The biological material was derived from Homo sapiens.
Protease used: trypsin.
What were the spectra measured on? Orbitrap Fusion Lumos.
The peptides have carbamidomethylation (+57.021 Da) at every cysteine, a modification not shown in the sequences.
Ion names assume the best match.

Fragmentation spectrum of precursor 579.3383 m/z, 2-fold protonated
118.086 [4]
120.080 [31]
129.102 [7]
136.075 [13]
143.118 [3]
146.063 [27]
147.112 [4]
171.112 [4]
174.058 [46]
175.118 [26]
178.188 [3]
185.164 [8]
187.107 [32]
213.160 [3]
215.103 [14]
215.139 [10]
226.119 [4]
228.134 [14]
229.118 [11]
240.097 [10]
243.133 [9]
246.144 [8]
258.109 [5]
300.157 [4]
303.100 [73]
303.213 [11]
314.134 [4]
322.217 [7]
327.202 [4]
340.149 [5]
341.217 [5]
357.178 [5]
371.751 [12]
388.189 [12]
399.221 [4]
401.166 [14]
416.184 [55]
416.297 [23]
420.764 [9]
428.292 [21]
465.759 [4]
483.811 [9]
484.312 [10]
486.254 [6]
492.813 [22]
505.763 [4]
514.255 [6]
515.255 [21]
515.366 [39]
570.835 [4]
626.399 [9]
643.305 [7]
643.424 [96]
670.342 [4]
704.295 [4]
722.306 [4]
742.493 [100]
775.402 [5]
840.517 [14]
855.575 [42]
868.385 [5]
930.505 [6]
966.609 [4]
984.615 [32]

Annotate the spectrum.
a1 (146.06), b1 (174.06), y1 (175.12), int. LV-CO (185.16), int. LV (213.16), int. EL-CO (215.14), int. VQ (228.13), int. EL (243.13), b2 (303.10), y2 (303.21), y5 2+ (322.22), int. VQV (327.20), int. LVQ (341.22), y6 2+ (371.75), a3 (388.19), b3 (416.18), y3 (416.30), y7 2+ (428.29), y8-H2O 2+ (483.81), y8-H2O 2+ 13C (484.31), y8 2+ (492.81), b4 (515.26), y4 (515.37), y5-NH3 (626.40), b5 (643.31), y5 (643.42), y6 (742.49), y7 (855.58), y8-H2O (966.61), y8 (984.62)

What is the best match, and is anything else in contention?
{"(ac)-MELVQVLKR": "99%"}

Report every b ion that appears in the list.
b1, b2, b3, b4 and b5.

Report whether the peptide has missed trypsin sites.
Yes, 1; the enzyme did not cut after K8.

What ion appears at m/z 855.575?
The peak at m/z 855.575 is assigned to y7, which represents the last 7 residues (LVQVLKR), charge 1+.

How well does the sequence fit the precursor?
theoretical_mz=579.3392; error=-1.5 ppm.